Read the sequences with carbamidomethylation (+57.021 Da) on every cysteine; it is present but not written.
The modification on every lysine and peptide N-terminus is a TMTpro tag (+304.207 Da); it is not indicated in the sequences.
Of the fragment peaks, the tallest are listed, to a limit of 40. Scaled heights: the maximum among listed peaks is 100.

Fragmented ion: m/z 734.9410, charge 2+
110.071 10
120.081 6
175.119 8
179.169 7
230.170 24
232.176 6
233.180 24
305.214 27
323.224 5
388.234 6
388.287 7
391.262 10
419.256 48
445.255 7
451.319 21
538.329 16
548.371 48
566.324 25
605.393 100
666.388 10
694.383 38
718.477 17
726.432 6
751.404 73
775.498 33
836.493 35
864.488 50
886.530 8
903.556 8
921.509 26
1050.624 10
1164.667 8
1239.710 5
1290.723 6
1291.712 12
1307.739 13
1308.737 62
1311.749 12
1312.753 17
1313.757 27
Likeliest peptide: NFQGIGPK - 0.99
Chemical formula: C55[13C]14H111N13[15N]4O17 | Monoisotopic mass: 1467.8695 Da | Share of listed intensity explained: 70% | Protein: Macrophage metalloelastase (MMP12, P39900) | Location: 421-428 | Order not fixed by the main ion series: none
Ion assignments: 451.32 y1 +K; 548.37 y2 +P; 605.39 y3 +G; 718.48 y4 +I; 775.50 y5 +G; 903.56 y6 +Q; 1050.62 y7 +F; 419.26 b1 +N; 566.32 b2 +F; 694.38 b3 +Q; 751.40 b4 +G; 864.49 b5 +I; 921.51 b6 +G; 886.53 y6-NH3; 391.26 a1; 538.33 a2; 666.39 a3; 836.49 a5; 726.43 prec-NH3^2; 120.08 imm F; 305.21 tag ion

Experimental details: Derived from Homo sapiens. The protease used was trypsin. Instrument used: Orbitrap Exploris 480. Fragmentation used: HCD.